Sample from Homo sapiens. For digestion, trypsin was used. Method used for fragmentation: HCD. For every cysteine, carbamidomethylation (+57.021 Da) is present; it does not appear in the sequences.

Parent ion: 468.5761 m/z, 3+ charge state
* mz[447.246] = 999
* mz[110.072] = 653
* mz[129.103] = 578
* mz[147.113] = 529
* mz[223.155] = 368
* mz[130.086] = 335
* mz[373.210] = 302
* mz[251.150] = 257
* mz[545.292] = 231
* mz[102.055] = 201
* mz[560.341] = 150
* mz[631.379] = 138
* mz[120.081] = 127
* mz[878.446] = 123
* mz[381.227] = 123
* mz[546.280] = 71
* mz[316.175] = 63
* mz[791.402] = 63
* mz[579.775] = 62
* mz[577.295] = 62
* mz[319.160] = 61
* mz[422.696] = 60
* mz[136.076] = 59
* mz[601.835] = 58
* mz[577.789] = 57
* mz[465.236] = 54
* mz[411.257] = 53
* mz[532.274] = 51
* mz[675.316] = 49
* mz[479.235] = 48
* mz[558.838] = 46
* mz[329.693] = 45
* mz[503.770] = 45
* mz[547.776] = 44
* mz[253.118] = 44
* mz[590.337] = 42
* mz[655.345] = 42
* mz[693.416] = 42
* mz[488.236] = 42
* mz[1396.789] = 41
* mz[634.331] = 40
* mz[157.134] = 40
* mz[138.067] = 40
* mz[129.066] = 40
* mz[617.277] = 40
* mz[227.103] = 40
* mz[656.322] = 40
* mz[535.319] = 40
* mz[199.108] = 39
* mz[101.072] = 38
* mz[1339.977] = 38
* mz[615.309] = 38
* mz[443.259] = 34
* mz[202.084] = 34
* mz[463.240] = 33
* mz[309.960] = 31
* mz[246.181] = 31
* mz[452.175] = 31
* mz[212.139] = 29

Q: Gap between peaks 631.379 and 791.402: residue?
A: gap=160.023; residue=cysteine (C) with carbamidomethylation; residue mass=160.031

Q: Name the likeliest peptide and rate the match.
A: HIM(+15.99)KSCAISNVK (confidence 99%)

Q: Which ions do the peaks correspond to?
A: imm(H) 110.072, y_1-H2O 129.103, y_1-NH3 130.086, y_1 147.113, internal-SN 202.084, a_2 223.155, y_2 246.181, b_2 251.150, b_7++ 422.696, prec-CH4SO+++ 447.246, b_8++ 479.235, y_9++ 503.770, y_10-CH4SO++ 545.292, y_5 560.341, y_10++ 577.295, b_10++ 579.775, y_6 631.379, y_7 791.402, y_8 878.446

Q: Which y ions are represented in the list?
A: y1, y2, y5, y6, y7, y8, y9 and y10.

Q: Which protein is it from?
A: Cytosolic 10-formyltetrahydrofolate dehydrogenase (ALDH1L1, O75891), residues 657 to 668.

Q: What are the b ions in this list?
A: b2, b7, b8 and b10.